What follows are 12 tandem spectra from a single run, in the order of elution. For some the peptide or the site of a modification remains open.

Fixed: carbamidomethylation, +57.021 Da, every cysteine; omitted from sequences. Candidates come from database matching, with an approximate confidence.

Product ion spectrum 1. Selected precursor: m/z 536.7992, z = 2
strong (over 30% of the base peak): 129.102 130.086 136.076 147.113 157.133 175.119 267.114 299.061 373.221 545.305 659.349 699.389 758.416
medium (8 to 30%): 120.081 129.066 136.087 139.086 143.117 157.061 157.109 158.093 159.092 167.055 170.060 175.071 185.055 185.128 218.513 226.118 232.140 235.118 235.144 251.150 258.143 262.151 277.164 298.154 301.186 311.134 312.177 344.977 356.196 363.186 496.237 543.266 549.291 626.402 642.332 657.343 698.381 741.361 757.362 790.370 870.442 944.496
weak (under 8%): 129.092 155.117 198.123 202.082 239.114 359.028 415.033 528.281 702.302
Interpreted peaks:
- y1, 175.119
- y5, 545.305
- y6, 659.349
- y7, 758.416
- y8, 944.496
- y1-H2O, 157.109
- y1-NH3, 158.093
- b2-NH3, 298.154
- prec-NH3++, 528.281
- imm W, 159.092
Candidate peptides:
  KWVNPTATR, very strong, 99%
Mods: none | Precursor error: +1.2 ppm | Explained intensity: 22%

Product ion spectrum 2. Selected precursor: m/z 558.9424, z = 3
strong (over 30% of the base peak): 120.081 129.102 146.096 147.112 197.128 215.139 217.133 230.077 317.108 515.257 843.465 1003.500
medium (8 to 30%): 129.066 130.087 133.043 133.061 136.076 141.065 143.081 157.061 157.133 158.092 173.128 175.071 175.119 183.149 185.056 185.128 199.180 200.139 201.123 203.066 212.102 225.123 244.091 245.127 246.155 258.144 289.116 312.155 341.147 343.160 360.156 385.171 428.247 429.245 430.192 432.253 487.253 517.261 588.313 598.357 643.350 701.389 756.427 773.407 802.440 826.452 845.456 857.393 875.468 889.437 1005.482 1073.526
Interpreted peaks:
- y1, 147.112
- y4, 487.253
- y5, 643.350
- y6, 756.427
- y7, 843.465
- y8, 1003.500
- y1-H2O, 129.102
- y1-NH3, 130.087
- y2-H2O, 258.144
- b2-H2O, 225.123
- b3-H2O, 312.155
- a2, 215.139
- internal SDN, 317.108
- internal PNE, 341.147
- internal DNL, 343.160
- internal LSDN, 430.192
- imm C(cam), 133.043
Candidate peptides:
  ELSDNLCSLRPNEK, strong, 90%
Mods: only the fixed ones | Precursor error: +0.6 ppm | Explained intensity: 33%

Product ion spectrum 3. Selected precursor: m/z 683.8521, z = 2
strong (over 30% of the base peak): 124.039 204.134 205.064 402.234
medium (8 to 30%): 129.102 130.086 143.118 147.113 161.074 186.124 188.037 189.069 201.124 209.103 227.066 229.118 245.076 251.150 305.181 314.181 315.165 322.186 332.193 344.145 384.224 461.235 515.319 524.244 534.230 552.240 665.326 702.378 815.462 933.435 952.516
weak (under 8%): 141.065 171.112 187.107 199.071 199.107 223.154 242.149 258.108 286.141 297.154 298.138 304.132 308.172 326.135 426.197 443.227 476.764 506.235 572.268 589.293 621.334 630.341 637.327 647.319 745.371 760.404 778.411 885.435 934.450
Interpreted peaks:
- y1, 147.113
- y2, 204.134
- y3, 332.193
- y4, 461.235
- y5, 589.293
- y6, 702.378
- y7, 815.462
- y8, 952.516
- y8++, 476.764
- b2, 245.076
- b3, 344.145
- b5, 552.240
- b6, 665.326
- b7, 778.411
- y1-H2O, 129.102
- y1-NH3, 130.086
- y2-H2O, 186.124
- y2-NH3, 187.107
- y3-H2O, 314.181
- y3-NH3, 315.165
- y4-H2O, 443.227
- y5-NH3, 572.268
- b2-H2O, 227.066
- b3-H2O, 326.135
- b5-H2O, 534.230
- b6-H2O, 647.319
- b7-H2O, 760.404
- a5, 524.244
- a6, 637.327
- internal DVA, 286.141
- internal VAH, 308.172
- internal AHL, 322.186
Candidate peptides:
  EDVAHLLQEQGK, very strong, 99%
Mods: none | Precursor error: +0.6 ppm | Explained intensity: 45%
Likely interfering peptide: GM[+15.9949]VEGMDDLPTGK [z=2] - b2 205.064, b3 304.132, y3 305.181, y4 402.234, y5 515.319, y6 630.341, y7 745.371, y9 933.435

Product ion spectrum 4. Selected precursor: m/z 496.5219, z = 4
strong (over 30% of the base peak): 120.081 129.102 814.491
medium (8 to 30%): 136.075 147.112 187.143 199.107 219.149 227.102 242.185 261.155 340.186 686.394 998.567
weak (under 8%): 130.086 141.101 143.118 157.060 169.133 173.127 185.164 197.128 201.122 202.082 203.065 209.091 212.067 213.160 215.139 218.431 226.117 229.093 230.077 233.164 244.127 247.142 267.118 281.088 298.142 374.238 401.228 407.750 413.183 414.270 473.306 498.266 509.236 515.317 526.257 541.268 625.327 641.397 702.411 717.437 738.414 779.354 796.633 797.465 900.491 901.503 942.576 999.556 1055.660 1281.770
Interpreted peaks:
- y1, 147.112
- y4, 414.270
- y6, 717.437
- y7, 814.491
- y7++, 407.750
- y8, 942.576
- y9, 1055.660
- y11, 1281.770
- y11++, 641.397
- b2, 201.122
- y1-H2O, 129.102
- y1-NH3, 130.086
- y7-NH3, 797.465
- b3-H2O, 298.142
- a2, 173.127
- internal PEL, 340.186
- internal PFR, 401.228
- imm F, 120.081
Candidate peptides:
  LSDNNSAPELKPFRPLGK, strong, 90%
Mods: none | Precursor error: -0.0 ppm | Explained intensity: 48%
Likely interfering peptide: VFIKPGSGNIVINK [z=3] - b2 247.142, y2 261.155, y3 374.238, y4 473.306, b9 900.491, y9 901.503

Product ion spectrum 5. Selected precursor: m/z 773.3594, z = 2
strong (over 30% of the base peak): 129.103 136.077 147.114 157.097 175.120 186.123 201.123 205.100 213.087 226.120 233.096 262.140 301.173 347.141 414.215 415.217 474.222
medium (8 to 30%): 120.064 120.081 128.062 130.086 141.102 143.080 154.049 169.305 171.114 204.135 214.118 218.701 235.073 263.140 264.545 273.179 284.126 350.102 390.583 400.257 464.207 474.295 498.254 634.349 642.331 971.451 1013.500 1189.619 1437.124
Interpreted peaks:
- y1, 147.114
- y2, 262.140
- y4, 474.222
- b2, 233.096
- b3, 347.141
- b9, 971.451
- y1-H2O, 129.103
- y1-NH3, 130.086
- a2, 205.100
- internal PDA, 284.126
- internal PDALT, 498.254
Candidate peptides:
  TMNVEPDALTPDDK, strong, 90%
Mods: none | Precursor error: +0.9 ppm | Explained intensity: 33%

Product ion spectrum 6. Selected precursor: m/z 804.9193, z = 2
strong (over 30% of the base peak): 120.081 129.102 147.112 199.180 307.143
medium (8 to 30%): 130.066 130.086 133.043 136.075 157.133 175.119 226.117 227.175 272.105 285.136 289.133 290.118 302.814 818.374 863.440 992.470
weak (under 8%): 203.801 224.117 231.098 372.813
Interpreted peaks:
- y1, 147.112
- y2, 307.143
- y8, 992.470
- b2, 227.175
- y1-H2O, 129.102
- y1-NH3, 130.086
- y2-H2O, 289.133
- y2-NH3, 290.118
- a2, 199.180
- imm F, 120.081
- imm C(cam), 133.043
Candidate peptides:
  LIFDKENSELICK, strong, 90%
Mods: only the fixed ones | Precursor error: +0.7 ppm | Explained intensity: 70%

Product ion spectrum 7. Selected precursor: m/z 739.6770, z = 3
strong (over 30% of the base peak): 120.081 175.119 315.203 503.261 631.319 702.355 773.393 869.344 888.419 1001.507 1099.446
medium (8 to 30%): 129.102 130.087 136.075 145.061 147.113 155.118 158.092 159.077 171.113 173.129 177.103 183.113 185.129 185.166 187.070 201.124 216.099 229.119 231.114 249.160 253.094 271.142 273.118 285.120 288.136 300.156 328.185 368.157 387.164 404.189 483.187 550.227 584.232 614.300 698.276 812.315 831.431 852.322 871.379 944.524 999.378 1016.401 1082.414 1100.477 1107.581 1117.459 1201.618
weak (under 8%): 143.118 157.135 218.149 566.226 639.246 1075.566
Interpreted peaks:
- y1, 175.119
- y3, 404.189
- y4, 503.261
- y5, 631.319
- y6, 702.355
- y7, 773.393
- y8, 888.419
- y9, 1001.507
- y11, 1201.618
- b3, 368.157
- b4, 483.187
- b5, 584.232
- b6, 698.276
- b7, 812.315
- b8, 869.344
- b9, 1016.401
- b10, 1117.459
- y1-NH3, 158.092
- y2-NH3, 273.118
- y3-NH3, 387.164
- b5-H2O, 566.226
- b8-NH3, 852.322
- b9-NH3, 999.378
- b10-H2O, 1099.446
- b10-H2O++, 550.227
- internal DA-CO, 159.077
- internal TV-CO, 173.129
- internal TV-H2O, 183.113
- internal DA, 187.070
- internal TV, 201.124
- internal TN, 216.099
- internal LD, 229.119
- internal HD, 253.094
- internal AAQ, 271.142
- internal LDA, 300.156
- internal VLD, 328.185
- imm F, 120.081
Candidate peptides:
  TEHDTNNGFTVLDAAQVNDR, very strong, 99%
Mods: none | Precursor error: -0.1 ppm | Explained intensity: 74%

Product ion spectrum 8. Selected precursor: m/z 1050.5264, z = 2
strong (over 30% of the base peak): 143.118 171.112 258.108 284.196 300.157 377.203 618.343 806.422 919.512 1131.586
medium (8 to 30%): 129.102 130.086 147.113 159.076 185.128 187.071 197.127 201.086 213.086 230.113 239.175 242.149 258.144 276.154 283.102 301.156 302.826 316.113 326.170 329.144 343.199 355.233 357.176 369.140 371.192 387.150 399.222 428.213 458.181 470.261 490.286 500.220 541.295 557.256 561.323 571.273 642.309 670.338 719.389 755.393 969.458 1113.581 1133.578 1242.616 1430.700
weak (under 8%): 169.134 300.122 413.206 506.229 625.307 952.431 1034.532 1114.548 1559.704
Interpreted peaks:
- y1, 147.113
- y2, 276.154
- y3, 377.203
- y4, 490.286
- y5, 561.323
- y6, 618.343
- y7, 719.389
- y8, 806.422
- y9, 919.512
- y10, 1034.532
- y11, 1131.586
- y14, 1430.700
- b2, 171.112
- b3, 284.196
- b4, 355.233
- b5, 470.261
- b6, 541.295
- b7, 670.338
- b10, 969.458
- y1-H2O, 129.102
- y1-NH3, 130.086
- y2-H2O, 258.144
- y11-H2O, 1113.581
- y11-NH3, 1114.548
- y12-NH3, 1242.616
- b10-NH3, 952.431
- a2, 143.118
- internal TG, 159.076
- internal IA, 185.128
- internal AD, 187.071
- internal AE, 201.086
- internal PD, 213.086
- internal TGA, 230.113
- internal GAL, 242.149
- internal ADA, 258.108
- internal IAD, 300.157
- internal DAE, 316.113
- internal PDL, 326.170
- internal TGAL, 343.199
- internal IADA, 371.192
- internal ADAE, 387.150
- internal VIAD, 399.222
- internal PDLSTG, 571.273
Candidate peptides:
  AVIADAEGNQPDLSTGALTEK, very strong, 99%
Mods: none | Precursor error: +0.0 ppm | Explained intensity: 80%

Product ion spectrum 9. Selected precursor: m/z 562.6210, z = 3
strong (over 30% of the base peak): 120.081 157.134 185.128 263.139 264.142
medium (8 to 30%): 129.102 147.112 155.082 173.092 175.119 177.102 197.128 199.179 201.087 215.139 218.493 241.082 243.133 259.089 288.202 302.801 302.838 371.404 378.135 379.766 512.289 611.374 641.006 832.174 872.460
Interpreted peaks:
- y1, 175.119
- y2, 288.202
- y4, 512.289
- y5, 611.374
- y7, 872.460
- b2, 201.087
- a2, 173.092
- imm F, 120.081
Candidate peptides:
  AEELLEEFNVSHLR, strong, 90%
Mods: none | Precursor error: -0.5 ppm | Explained intensity: 29%

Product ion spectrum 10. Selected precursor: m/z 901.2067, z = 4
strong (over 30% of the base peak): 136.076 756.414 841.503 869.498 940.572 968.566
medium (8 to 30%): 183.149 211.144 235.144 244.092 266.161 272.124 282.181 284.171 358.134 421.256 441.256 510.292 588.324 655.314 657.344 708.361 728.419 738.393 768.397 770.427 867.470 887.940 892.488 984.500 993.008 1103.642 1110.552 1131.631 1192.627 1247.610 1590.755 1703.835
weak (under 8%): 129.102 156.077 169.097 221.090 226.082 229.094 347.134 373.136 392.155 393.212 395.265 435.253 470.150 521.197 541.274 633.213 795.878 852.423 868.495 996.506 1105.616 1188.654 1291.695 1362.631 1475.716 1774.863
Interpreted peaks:
- y2, 284.171
- y4, 541.274
- y5, 655.314
- y6, 768.397
- y7, 867.470
- y8, 996.506
- y9, 1110.552
- y10, 1247.610
- y11, 1362.631
- y12, 1475.716
- y13, 1590.755
- y13++, 795.878
- y14, 1703.835
- y14++, 852.423
- y15, 1774.863
- y15++, 887.940
- y17++, 993.008
- b4, 441.256
- b5, 588.324
- b7, 756.414
- b8, 869.498
- b8++, 435.253
- b9, 968.566
- b10, 1131.631
- b11, 1188.654
- y1-H2O, 129.102
- y2-H2O, 266.161
- y17-NH3++, 984.500
- a7, 728.419
- a8, 841.503
- a9, 940.572
- internal PA, 169.097
- internal PI-CO, 183.149
- internal PI, 211.144
- internal YG, 221.090
- internal NE-H2O, 226.082
- internal GGN, 229.094
- internal NE, 244.092
- internal PAI, 282.181
- internal GGNE, 358.134
- internal NEE, 373.136
- internal YGGN, 392.155
- internal PIAI, 395.265
- internal PIAID, 510.292
- imm Y, 136.076
Candidate peptides:
  VANRFPAIVYGGNEEPIAIDLDHNEVINQEHK, very strong, 99%
Mods: none | Precursor error: +0.4 ppm | Explained intensity: 84%

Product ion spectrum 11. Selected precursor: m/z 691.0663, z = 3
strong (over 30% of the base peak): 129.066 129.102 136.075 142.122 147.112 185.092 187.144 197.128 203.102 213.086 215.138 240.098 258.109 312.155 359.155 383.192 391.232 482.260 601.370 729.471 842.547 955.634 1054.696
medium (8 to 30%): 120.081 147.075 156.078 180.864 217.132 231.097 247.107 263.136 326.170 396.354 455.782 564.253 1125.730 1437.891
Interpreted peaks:
- y1, 147.112
- y3, 391.232
- y5, 601.370
- y6, 729.471
- y7, 842.547
- y8, 955.634
- y9, 1054.696
- y10, 1125.730
- b2, 215.138
- y1-H2O, 129.102
- b2-H2O, 197.128
- b3-H2O, 326.170
- a2, 187.144
- internal PD-CO, 185.092
- internal TE-CO, 203.102
- internal PD, 213.086
- internal TE, 231.097
- internal EQ-H2O, 240.098
- internal EQ, 258.109
- internal PDV, 312.155
- internal TEQ, 359.155
- internal PDVA, 383.192
- internal PDVAV, 482.260
- imm F, 120.081
- imm Y, 136.075
Candidate peptides:
  ITEQYPDVAVIIKPLPFK, very strong, 99%
Mods: none | Precursor error: +0.3 ppm | Explained intensity: 82%

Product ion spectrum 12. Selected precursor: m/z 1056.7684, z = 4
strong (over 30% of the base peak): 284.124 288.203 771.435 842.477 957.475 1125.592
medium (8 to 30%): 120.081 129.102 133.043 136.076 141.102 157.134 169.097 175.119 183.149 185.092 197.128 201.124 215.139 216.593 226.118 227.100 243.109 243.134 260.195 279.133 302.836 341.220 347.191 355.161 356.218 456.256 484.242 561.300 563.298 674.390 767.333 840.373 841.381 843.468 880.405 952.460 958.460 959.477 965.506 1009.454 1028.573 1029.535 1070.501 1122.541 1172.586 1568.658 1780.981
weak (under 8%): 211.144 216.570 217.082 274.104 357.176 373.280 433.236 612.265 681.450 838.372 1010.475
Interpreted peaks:
- y1, 175.119
- y2, 288.203
- y5, 561.300
- y6, 674.390
- y7, 771.435
- y8, 842.477
- y11, 1125.592
- y11++, 563.298
- b4, 456.256
- internal SEG, 274.104
- internal GEP, 284.124
- internal PADA, 355.161
- internal IIE, 356.218
- internal PIGTD, 484.242
- imm F, 120.081
- imm C(cam), 133.043
Candidate peptides:
  LRGEPSEGMLCSFSELAISENHEGIIELPADAPIGTDIR, weak, 60%

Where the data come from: Species listed for the study: Candida albicans and Proteus mirabilis HI4320. Sample details: strain: HI4320; medium: KBM cell culture medium; treatment: none (unconditioned medium); time: 5 h. The digest was prepared with trypsin. The peptides were measured on Q Exactive HF.